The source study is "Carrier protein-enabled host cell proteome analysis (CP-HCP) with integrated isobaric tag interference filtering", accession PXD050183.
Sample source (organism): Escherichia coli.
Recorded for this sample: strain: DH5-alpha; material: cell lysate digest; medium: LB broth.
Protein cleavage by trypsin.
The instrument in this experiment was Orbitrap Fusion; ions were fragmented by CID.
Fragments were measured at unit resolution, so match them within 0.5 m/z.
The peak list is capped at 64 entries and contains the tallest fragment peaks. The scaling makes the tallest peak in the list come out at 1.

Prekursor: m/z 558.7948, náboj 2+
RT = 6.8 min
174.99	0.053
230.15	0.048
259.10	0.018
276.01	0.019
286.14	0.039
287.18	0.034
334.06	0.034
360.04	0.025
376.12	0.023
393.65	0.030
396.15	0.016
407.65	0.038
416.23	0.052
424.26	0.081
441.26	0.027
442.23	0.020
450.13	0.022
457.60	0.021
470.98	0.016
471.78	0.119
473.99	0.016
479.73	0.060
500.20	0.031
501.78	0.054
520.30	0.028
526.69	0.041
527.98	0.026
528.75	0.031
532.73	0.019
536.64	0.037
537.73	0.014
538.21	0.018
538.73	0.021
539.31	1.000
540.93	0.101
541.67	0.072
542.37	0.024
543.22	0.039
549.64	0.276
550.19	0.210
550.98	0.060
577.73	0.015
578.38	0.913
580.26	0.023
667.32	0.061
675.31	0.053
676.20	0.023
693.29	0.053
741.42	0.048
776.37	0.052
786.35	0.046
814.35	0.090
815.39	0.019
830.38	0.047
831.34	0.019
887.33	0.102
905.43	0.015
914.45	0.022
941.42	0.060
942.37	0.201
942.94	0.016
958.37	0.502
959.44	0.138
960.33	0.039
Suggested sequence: [+229.1629]-GHDQFQR, 0.99
Modifications: a TMT 6/10/11-plex tag on the N-terminus; Elemental formula: C45[13C]4H74N15[15N]O14; Calculated mass: 1115.5675 Da; Error: +6.8 ppm; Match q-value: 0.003; Protein: Uncharacterized protein YbeL (ybeL, P0AAU1); Neutral mass: 1115.575 Da; Order not fixed by the main ion series: none
Matched peaks: 174.99 y1, 286.14 y2-NH3, 287.18 b1, 424.26 b2, 450.13 y3, 471.78 b6²⁺, 539.31 b3, 549.64 prec-H2O²⁺, 578.38 y4, 667.32 b4, 675.31 y5-H2O, 693.29 y5, 786.35 a5, 814.35 b5, 815.39 b5 iso1, 830.38 y6, 831.34 y6 iso1, 914.45 a6, 942.37 b6